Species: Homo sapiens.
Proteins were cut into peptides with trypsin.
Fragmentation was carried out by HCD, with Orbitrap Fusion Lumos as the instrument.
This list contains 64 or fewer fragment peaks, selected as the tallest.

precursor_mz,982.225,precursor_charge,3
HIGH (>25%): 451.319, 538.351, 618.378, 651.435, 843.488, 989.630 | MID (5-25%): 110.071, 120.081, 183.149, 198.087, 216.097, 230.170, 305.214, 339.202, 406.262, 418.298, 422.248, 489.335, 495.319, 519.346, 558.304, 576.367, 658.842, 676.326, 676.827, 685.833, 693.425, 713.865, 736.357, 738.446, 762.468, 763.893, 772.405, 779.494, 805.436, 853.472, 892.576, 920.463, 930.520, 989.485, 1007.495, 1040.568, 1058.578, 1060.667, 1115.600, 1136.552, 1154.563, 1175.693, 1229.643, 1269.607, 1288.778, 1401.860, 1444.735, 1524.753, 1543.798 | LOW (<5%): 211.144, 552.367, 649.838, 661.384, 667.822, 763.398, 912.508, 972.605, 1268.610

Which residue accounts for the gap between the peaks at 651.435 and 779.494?
It works out to 128.059, which fits glutamine (Q) (residue mass 128.059).

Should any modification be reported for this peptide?
Yes, the following: a TMTpro tag on the N-terminus and a TMTpro tag on K22.

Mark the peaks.
y(1) +K(+304.21) = 451.319, y(2) +S = 538.351, y(3) +L = 651.435, y(4) +Q = 779.494, y(5) +I = 892.576, y(6) +P = 989.630, y(6)^2 = 495.319, y(7) +A = 1060.667, y(8) +D = 1175.693, y(9) +L = 1288.778, y(10) +L = 1401.860, b(1) +(+304.21)-L = 418.298, b(2) +A = 489.335, b(3) +E = 618.378, b(5) +PQ = 843.488, b(6) +S = 930.520, b(7) +Q = 1058.578, b(8) +G = 1115.600, b(9) +N = 1229.643, b(11) +SQ = 1444.735, b(12) +V = 1543.798, y(4)-NH3 = 762.468, y(6)-NH3 = 972.605, b(6)-H2O = 912.508, b(7)-H2O = 1040.568, internal-PI-CO = 183.149, internal-QS-H2O = 198.087, internal-PI = 211.144, internal-QS = 216.097, internal-PIQ = 339.202, cleaved tag = 305.214

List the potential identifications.
  (+304.21)-LAEPQSQGNSQVLLDAPIQLSK(+304.21), probability 0.99

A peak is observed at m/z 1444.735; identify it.
The peak at m/z 1444.735 comes from b(11), that is, the first 11 residues (LAEPQSQGNSQ), charge 1+.

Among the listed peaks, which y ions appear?
y1, y2, y3, y4, y5, y6, y7, y8, y9 and y10.